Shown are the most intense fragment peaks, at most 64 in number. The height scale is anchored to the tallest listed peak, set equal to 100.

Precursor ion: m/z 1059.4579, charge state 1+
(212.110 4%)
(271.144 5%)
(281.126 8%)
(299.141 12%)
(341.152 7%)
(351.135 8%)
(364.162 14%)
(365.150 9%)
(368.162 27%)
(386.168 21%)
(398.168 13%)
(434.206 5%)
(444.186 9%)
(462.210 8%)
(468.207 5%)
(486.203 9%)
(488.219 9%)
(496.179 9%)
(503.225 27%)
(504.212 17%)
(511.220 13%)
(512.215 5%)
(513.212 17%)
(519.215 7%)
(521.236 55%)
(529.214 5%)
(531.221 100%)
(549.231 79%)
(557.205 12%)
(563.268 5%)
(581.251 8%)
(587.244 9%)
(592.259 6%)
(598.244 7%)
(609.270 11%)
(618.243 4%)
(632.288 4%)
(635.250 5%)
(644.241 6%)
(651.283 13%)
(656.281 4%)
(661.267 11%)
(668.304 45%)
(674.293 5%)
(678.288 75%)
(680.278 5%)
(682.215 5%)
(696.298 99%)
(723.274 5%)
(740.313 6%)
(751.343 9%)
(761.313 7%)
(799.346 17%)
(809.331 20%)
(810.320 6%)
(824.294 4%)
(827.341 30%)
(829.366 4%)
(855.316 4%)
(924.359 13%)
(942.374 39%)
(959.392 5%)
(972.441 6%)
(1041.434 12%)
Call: SPNSYFMDV
Estimated confidence: 0.99
Modified residues: none; Monoisotopic mass: 1058.4379 Da; Matched intensity: 74%; Observed mass: 1058.451 Da; Order not shown by the fragments: P2-N3
Assignments: 271.144 -> a3; 299.141 -> b3; 364.162 -> y3; 365.150 -> int NSY; 368.162 -> b4-H2O; 386.168 -> b4; 398.168 -> int SYF; 511.220 -> y4; 512.215 -> int NSYF; 521.236 -> a5; 529.214 -> int SYFM; 531.221 -> b5-H2O; 549.231 -> b5; 557.205 -> int YFMD; 609.270 -> int PNSYF; 656.281 -> y5-H2O; 668.304 -> a6; 674.293 -> y5; 678.288 -> b6-H2O; 696.298 -> b6; 740.313 -> int PNSYFM; 761.313 -> y6; 799.346 -> a7; 809.331 -> b7-H2O; 810.320 -> b7-NH3; 827.341 -> b7; 924.359 -> b8-H2O; 942.374 -> b8; 972.441 -> y8; 1041.434 -> precursor-H2O

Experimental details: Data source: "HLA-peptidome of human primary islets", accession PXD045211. Organism: Homo sapiens. Islets lysed by bead beating in IGEPAL buffer; HLA-I complexes immunoprecipitated with W6/32 beads, peptides acid-eluted, 5 kDa filtered, C18 cleaned; nanoElute Aurora C18 60 min gradient on timsTOF SCP, DDA-PASEF. Conditions of this sample: material: pancreatic islets; clinical group: non-diabetic donor; treatment: none (untreated); extract: HLA class I-bound peptides (W6/32 immunoprecipitation). Was there a digestion step? No, the peptides were measured without protease treatment. MS used: timsTOF SCP.